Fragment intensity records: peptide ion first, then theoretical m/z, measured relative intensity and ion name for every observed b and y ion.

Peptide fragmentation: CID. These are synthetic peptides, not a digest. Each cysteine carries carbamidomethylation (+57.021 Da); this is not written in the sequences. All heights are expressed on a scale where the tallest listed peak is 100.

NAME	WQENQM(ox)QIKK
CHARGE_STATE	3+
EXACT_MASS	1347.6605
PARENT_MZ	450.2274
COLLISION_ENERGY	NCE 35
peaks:
pk 138.11 1 (y2(2+))
pk 147.11 6 (y1)
pk 194.65 1 (y3(2+))
pk 258.68 1 (y4(2+))
pk 275.21 3 (y2)
pk 315.15 11 (b2)
pk 332.20 2 (y5(2+))
pk 388.29 3 (y3)
pk 396.23 5 (y6(2+))
pk 444.19 26 (b3)
pk 453.25 2 (y7(2+))
pk 516.35 2 (y4)
pk 517.77 100 (y8(2+))
pk 558.23 2 (b4)
pk 581.80 39 (y9(2+))
pk 663.39 2 (y5)
pk 686.29 1 (b5)
pk 791.44 1 (y6)
pk 833.32 1 (b6)
pk 905.49 1 (y7)
pk 961.38 1 (b7)
pk 1034.53 1 (y8)
pk 1074.47 1 (b8)

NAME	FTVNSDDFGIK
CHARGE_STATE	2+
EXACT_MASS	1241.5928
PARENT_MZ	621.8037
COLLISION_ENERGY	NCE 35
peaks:
pk 249.12 24 (b2)
pk 260.20 1 (y2)
pk 290.16 1 (y5(2+))
pk 317.22 6 (y3)
pk 348.19 2 (b3)
pk 391.19 1 (y7(2+))
pk 448.21 1 (y8(2+))
pk 462.23 9 (b4)
pk 464.29 18 (y4)
pk 497.75 26 (y9(2+))
pk 548.27 7 (y10(2+))
pk 549.27 4 (b5)
pk 579.31 10 (y5)
pk 664.29 3 (b6)
pk 694.34 23 (y6)
pk 779.32 9 (b7)
pk 781.37 50 (y7)
pk 895.42 100 (y8)
pk 926.39 2 (b8)
pk 983.41 2 (b9)
pk 994.48 100 (y9)
pk 1095.53 7 (y10)
pk 1096.49 9 (b10)

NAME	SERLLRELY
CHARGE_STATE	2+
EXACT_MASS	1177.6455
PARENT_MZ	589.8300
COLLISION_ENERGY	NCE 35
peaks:
pk 182.08 7 (y1)
pk 217.08 4 (b2)
pk 295.17 4 (y2)
pk 300.18 1 (b5(2+))
pk 347.20 2 (y5(2+))
pk 373.18 11 (b3)
pk 378.23 20 (b6(2+))
pk 424.21 1 (y3)
pk 442.75 51 (b7(2+))
pk 481.79 100 (y7(2+))
pk 486.27 6 (b4)
pk 499.29 34 (b8(2+))
pk 546.31 4 (y8(2+))
pk 580.31 55 (y4)
pk 599.35 7 (b5)
pk 693.39 14 (y5)
pk 755.45 2 (b6)
pk 806.48 28 (y6)
pk 884.49 1 (b7)
pk 962.58 2 (y7)
pk 997.58 3 (b8)

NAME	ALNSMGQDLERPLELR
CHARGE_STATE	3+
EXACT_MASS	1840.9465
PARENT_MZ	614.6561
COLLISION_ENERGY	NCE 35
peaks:
pk 175.12 1 (y1)
pk 185.13 2 (b2)
pk 209.13 1 (y3(2+))
pk 265.67 1 (y4(2+))
pk 288.20 3 (y2)
pk 299.17 3 (b3)
pk 314.19 1 (y5(2+))
pk 386.20 4 (b4)
pk 392.25 2 (y6(2+))
pk 417.25 1 (y3)
pk 456.77 2 (y7(2+))
pk 513.31 4 (y8(2+))
pk 517.24 7 (b5)
pk 530.33 1 (y4)
pk 570.82 5 (y9(2+))
pk 574.27 1 (b6)
pk 608.29 1 (b11(2+))
pk 627.38 2 (y5)
pk 634.85 5 (y10(2+))
pk 656.82 1 (b12(2+))
pk 663.36 86 (y11(2+))
pk 702.32 1 (b7)
pk 713.36 1 (b13(2+))
pk 728.88 31 (y12(2+))
pk 772.40 38 (y13(2+))
pk 777.88 2 (b14(2+))
pk 783.48 1 (y6)
pk 817.35 1 (b8)
pk 829.42 100 (y14(2+))
pk 834.42 1 (b15(2+))
pk 912.53 1 (y7)
pk 930.43 1 (b9)
pk 1025.61 1 (y8)
pk 1059.48 1 (b10)
pk 1140.64 1 (y9)
pk 1215.58 1 (b11)

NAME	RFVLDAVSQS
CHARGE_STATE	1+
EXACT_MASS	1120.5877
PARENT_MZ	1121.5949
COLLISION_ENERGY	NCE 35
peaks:
pk 403.25 1 (b3)
pk 491.25 1 (y5)
pk 516.33 5 (b4)
pk 606.27 1 (y6)
pk 631.36 100 (b5)
pk 702.39 3 (b6)
pk 719.36 1 (y7)
pk 801.46 4 (b7)
pk 818.43 1 (y8)
pk 888.49 5 (b8)
pk 965.49 1 (y9)
pk 1016.55 21 (b9)

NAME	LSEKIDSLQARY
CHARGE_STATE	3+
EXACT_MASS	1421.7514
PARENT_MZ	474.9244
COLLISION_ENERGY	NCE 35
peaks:
pk 182.08 8 (y1)
pk 201.12 12 (b2)
pk 205.11 1 (y3(2+))
pk 269.14 12 (y4(2+))
pk 286.18 1 (b5(2+))
pk 330.17 1 (b3)
pk 338.18 5 (y2)
pk 343.69 4 (b6(2+))
pk 387.21 4 (b7(2+))
pk 409.22 57 (y3)
pk 426.71 4 (y7(2+))
pk 443.75 17 (b8(2+))
pk 458.26 3 (b4)
pk 483.26 1 (y8(2+))
pk 507.78 24 (b9(2+))
pk 537.28 100 (y4)
pk 543.30 3 (b10(2+))
pk 547.30 5 (y9(2+))
pk 571.34 2 (b5)
pk 611.82 39 (y10(2+))
pk 621.35 12 (b11(2+))
pk 650.36 2 (y5)
pk 655.34 42 (y11(2+))
pk 686.37 5 (b6)
pk 737.39 3 (y6)
pk 773.40 22 (b7)
pk 852.42 2 (y7)
pk 886.49 9 (b8)
pk 965.51 1 (y8)
pk 1014.55 1 (b9)

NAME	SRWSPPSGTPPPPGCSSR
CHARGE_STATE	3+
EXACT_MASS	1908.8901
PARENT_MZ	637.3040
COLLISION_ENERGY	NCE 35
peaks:
pk 244.14 1 (b2)
pk 255.11 1 (y4(2+))
pk 259.13 1 (b4(2+))
pk 262.15 1 (y2)
pk 307.66 1 (b5(2+))
pk 332.15 1 (y6(2+))
pk 349.18 1 (y3)
pk 356.18 1 (b6(2+))
pk 380.67 3 (y7(2+))
pk 399.70 1 (b7(2+))
pk 428.21 1 (b8(2+))
pk 429.20 4 (y8(2+))
pk 430.22 1 (b3)
pk 477.73 100 (y9(2+))
pk 478.73 28 (b9(2+))
pk 509.21 6 (y4)
pk 517.25 3 (b4)
pk 527.26 6 (b10(2+))
pk 528.25 2 (y10(2+))
pk 556.76 3 (y11(2+))
pk 566.24 3 (y5)
pk 575.79 2 (b11(2+))
pk 600.28 3 (y12(2+))
pk 614.30 2 (b5)
pk 624.31 1 (b12(2+))
pk 648.80 1 (y13(2+))
pk 663.29 1 (y6)
pk 697.33 2 (y14(2+))
pk 701.35 1 (b14(2+))
pk 711.36 1 (b6)
pk 740.85 1 (y15(2+))
pk 760.34 3 (y7)
pk 781.36 1 (b15(2+))
pk 798.39 1 (b7)
pk 824.88 1 (b16(2+))
pk 855.41 2 (b8)
pk 857.39 13 (y8)
pk 868.40 1 (b17(2+))
pk 954.45 8 (y9)
pk 956.46 32 (b9)
pk 1053.51 1 (b10)
pk 1055.49 1 (y10)
pk 1112.52 1 (y11)
pk 1393.65 1 (y14)

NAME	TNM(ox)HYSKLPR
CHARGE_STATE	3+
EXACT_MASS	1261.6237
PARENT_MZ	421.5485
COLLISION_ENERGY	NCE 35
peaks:
pk 136.59 3 (y2(2+))
pk 175.12 7 (y1)
pk 193.13 5 (y3(2+))
pk 216.10 24 (b2)
pk 250.60 1 (b4(2+))
pk 257.18 7 (y4(2+))
pk 272.17 54 (y2)
pk 300.70 21 (y5(2+))
pk 332.13 3 (b5(2+))
pk 363.13 4 (b3)
pk 375.65 4 (b6(2+))
pk 385.26 61 (y3)
pk 439.69 8 (b7(2+))
pk 450.76 69 (y7(2+))
pk 496.24 15 (b8(2+))
pk 500.19 10 (b4)
pk 513.35 19 (y4)
pk 524.27 100 (y8(2+))
pk 544.76 3 (b9(2+))
pk 581.30 96 (y9(2+))
pk 600.38 15 (y5)
pk 663.26 7 (b5)
pk 750.29 5 (b6)
pk 763.45 7 (y6)
pk 878.38 1 (b7)
pk 900.51 1 (y7)
pk 991.47 1 (b8)

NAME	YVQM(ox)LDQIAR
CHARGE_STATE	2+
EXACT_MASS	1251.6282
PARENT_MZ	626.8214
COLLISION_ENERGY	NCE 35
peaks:
pk 175.12 1 (y1)
pk 246.16 14 (y2)
pk 263.14 8 (b2)
pk 301.67 2 (y5(2+))
pk 358.21 3 (y6(2+))
pk 359.24 15 (y3)
pk 391.20 18 (b3)
pk 431.73 2 (y7(2+))
pk 487.30 74 (y4)
pk 495.76 100 (y8(2+))
pk 538.23 13 (b4)
pk 545.29 10 (y9(2+))
pk 602.33 42 (y5)
pk 651.32 8 (b5)
pk 715.41 32 (y6)
pk 766.34 12 (b6)
pk 862.45 40 (y7)
pk 894.40 10 (b7)
pk 990.50 31 (y8)
pk 1007.49 8 (b8)
pk 1078.52 15 (b9)
pk 1089.57 6 (y9)

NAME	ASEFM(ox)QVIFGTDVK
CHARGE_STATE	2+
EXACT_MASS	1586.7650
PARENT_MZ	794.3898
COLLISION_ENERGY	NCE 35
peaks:
pk 246.18 5 (y2)
pk 288.12 1 (b3)
pk 361.21 8 (y3)
pk 390.22 1 (y7(2+))
pk 435.19 3 (b4)
pk 462.26 7 (y4)
pk 519.28 49 (y5)
pk 577.30 4 (y10(2+))
pk 582.22 7 (b5)
pk 650.83 20 (y11(2+))
pk 666.35 100 (y6)
pk 710.28 8 (b6)
pk 715.36 10 (y12(2+))
pk 758.87 5 (y13(2+))
pk 779.43 69 (y7)
pk 809.35 15 (b7)
pk 878.50 27 (y8)
pk 922.43 46 (b8)
pk 1006.56 29 (y9)
pk 1069.50 32 (b9)
pk 1126.52 7 (b10)
pk 1153.59 24 (y10)
pk 1227.57 9 (b11)
pk 1300.66 9 (y11)
pk 1342.60 8 (b12)
pk 1429.70 1 (y12)
pk 1441.67 8 (b13)